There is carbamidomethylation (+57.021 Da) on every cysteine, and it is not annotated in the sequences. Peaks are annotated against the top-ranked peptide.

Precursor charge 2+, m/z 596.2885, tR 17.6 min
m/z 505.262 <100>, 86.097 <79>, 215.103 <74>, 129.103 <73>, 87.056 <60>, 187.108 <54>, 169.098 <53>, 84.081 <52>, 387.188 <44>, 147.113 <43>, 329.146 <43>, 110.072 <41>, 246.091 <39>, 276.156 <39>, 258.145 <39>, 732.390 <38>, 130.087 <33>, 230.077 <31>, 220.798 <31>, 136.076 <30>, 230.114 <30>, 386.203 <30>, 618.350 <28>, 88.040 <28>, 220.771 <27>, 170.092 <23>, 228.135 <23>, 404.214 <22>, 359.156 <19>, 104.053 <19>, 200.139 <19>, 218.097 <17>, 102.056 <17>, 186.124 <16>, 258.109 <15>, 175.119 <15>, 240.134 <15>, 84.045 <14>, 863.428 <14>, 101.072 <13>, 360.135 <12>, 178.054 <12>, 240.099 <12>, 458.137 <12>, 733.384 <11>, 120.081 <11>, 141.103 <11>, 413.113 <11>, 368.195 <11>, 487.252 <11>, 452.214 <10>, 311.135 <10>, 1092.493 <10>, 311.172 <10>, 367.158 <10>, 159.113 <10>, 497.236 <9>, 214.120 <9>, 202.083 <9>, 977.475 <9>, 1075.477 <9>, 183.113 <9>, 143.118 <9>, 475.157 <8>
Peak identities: 147.11: y1, 276.16: y2, 404.21: y3, 505.26: y4, 618.35: y5, 732.39: y6, 863.43: y7, 977.48: y8, 1092.49: y9, 215.10: b2, 329.15: b3, 129.10: y1-18, 130.09: y1-17, 258.15: y2-18, 386.20: y3-18, 387.19: y3-17, 487.25: y4-18, 1075.48: y9-17, 311.14: b3-18, 187.11: a2, 200.14: int NI-28, 202.08: int DN-28, 218.10: int NM-28, 228.14: int NI, 230.08: int DN, 230.11: int TQ, 240.10: int QE-18, 246.09: int NM, 258.11: int QE, 359.16: int TQE, 360.14: int NMN, 84.05: E-18 immonium, 84.08: K-17 immonium, 86.10: L/I immonium, 87.06: N immonium, 88.04: D immonium, 101.07: Q immonium, 102.06: E immonium, 104.05: M immonium
Proposed peptide: VDNMNITQEK, 99%
Modifications: none; Formula: C48H82N14O19S; Monoisotopic mass: 1190.5601 Da; Precursor error: +1.9 ppm; Share of listed intensity explained: 75%; Backbone bonds with an ion: 9 of 9; Precursor neutral mass: 1190.562 Da; Termini: one end was not made by the enzyme

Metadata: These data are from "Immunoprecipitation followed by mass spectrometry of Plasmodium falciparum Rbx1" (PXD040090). The analysed material came from Plasmodium falciparum 3D7. Recorded for this sample: genotype: episomal PfRbx1-myc expression; treatment: Myc-Trap immunoprecipitation; extract: anti-Myc immunoprecipitate eluate. Protease for the digest: trypsin. Instrument: Q Exactive HF; fragmentation: HCD.